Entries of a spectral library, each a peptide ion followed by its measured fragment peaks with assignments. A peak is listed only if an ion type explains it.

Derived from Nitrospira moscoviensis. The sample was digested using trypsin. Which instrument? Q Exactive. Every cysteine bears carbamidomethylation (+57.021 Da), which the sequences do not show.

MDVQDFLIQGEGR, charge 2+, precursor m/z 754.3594
• 120.0809  0.239 imm(F)
• 175.1177  0.345 y1
• 219.0790  0.332 a2
• 232.1394  0.395 y2
• 247.0733  1.000 b2
• 346.1434  0.278 b3
• 418.2021  0.439 y4
• 529.2376  0.199 y5-17
• 546.2586  0.476 y5
• 659.3417  0.530 y6
• 772.4231  0.523 y7
Estimated confidence: 0.99